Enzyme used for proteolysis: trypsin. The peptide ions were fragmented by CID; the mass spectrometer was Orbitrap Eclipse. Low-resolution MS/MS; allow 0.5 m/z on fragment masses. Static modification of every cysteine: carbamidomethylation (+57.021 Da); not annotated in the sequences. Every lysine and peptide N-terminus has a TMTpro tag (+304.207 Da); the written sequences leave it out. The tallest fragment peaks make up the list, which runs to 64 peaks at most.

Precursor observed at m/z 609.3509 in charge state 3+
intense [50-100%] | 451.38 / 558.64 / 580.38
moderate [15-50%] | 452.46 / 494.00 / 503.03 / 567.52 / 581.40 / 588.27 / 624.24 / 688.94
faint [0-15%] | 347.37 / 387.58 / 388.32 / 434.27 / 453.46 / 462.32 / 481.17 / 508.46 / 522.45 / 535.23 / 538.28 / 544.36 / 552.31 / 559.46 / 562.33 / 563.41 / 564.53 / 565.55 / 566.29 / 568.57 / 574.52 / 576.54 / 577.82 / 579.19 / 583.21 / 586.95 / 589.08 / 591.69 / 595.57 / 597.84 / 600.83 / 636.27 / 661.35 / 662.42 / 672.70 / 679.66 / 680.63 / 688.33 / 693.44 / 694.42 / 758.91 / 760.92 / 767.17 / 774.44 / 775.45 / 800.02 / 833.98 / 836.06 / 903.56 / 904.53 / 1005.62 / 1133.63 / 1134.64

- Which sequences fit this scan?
  IQDLETELEK [0.99]

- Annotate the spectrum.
    451.38 y1+
  462.32 y5++
  494.00 b6-H2O++
  503.03 b6++
  558.64 b7-H2O++
  567.52 b7++
  580.38 y2+
  581.40 y2+ 13C
  624.24 b8++
  661.35 b3+
  688.33 b9++
  693.44 y3+
  774.44 b4+
  903.56 b5+
  1133.63 b7+

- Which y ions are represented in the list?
  y1, y2, y3 and y5.

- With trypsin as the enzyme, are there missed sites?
  No missed sites.